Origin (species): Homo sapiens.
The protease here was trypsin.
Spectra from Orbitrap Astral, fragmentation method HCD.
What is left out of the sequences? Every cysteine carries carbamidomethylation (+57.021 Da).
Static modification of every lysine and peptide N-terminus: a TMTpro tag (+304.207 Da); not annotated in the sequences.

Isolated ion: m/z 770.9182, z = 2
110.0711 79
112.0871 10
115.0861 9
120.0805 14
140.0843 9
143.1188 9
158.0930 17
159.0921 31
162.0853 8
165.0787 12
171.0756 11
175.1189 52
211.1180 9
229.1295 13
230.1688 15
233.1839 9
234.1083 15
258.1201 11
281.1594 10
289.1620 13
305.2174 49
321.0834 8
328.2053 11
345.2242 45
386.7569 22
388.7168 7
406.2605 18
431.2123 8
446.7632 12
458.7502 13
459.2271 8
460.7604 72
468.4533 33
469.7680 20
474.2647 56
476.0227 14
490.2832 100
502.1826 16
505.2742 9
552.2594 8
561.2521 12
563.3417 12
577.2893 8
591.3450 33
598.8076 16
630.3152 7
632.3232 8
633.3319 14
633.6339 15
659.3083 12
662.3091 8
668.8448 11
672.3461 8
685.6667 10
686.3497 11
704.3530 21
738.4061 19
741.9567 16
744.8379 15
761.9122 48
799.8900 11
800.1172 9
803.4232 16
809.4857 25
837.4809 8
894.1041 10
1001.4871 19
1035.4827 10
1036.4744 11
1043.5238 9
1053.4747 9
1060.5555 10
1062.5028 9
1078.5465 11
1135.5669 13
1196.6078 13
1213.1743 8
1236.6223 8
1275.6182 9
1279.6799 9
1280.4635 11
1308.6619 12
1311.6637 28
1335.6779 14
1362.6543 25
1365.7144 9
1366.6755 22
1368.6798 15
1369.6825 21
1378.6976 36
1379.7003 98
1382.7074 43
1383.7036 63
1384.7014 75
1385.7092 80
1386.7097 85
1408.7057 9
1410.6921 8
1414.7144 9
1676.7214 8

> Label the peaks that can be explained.
175.1189 is y1, 345.2242 is y3, 474.2647 is y4, 704.3530 is y6, 803.4232 is y7, 1078.5465 is y9, 1135.5669 is y10, 406.2605 is b1, 591.3450 is b3, 738.4061 is b4, 837.4809 is b5, 1196.6078 is b8, 158.0930 is y1-NH3, 229.1295 is y2-NH3, 686.3497 is y6-H2O, 563.3417 is a3, 809.4857 is a5, 761.9122 is p-H2O^2, 112.0871 is immonium R-NH3, 120.0805 is immonium F

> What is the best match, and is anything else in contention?
TGQFVTEEVAR
Reliability: 99%